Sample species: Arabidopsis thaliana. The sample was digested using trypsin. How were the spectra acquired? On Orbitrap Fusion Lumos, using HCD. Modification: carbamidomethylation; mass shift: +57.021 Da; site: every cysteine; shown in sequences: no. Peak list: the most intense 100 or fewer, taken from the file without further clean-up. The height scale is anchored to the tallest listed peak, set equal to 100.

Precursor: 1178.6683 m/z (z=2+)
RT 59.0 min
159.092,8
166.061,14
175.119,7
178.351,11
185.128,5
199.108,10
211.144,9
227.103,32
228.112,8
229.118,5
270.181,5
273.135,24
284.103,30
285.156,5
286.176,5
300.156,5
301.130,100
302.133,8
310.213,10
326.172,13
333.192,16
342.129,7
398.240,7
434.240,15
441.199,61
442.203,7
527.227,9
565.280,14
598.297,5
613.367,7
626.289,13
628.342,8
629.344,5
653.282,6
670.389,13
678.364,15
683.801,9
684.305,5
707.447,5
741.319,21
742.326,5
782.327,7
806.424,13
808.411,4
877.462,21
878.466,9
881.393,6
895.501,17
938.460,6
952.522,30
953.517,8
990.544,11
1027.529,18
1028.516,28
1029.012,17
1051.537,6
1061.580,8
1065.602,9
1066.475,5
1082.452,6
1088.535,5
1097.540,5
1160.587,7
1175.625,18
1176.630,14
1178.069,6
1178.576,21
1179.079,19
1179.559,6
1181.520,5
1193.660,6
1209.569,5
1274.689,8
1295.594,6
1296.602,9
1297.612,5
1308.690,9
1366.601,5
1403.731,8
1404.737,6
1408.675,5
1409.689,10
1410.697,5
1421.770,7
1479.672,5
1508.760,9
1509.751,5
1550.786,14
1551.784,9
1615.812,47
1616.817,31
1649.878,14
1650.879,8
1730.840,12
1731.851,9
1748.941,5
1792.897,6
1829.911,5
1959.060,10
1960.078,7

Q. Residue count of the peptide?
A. Peptide length = 22 residues.

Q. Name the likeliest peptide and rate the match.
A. LGVQPLVVELDQLGPQGPQLQK
ID confidence: high
Lower-ranked matches: -

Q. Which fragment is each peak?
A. 270.181 -> b3, 398.240 -> b4, 613.367 -> y5, 670.389 -> y6, 707.447 -> b7, 895.501 -> y8, 952.522 -> y9, 953.517 -> y9+i, 1065.602 -> y10, 1193.660 -> y11, 1274.689 -> b12-NH3, 1308.690 -> y12, 1421.770 -> y13, 1649.878 -> y15, 1650.879 -> y15+i, 1748.941 -> y16, 1959.060 -> y18, 1960.078 -> y18+i

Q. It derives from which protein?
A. Glutaredoxin-C5, chloroplastic (GRXC5, Q8GWS0), residues 103 to 124; the same sequence is also encoded elsewhere (other genes: 1).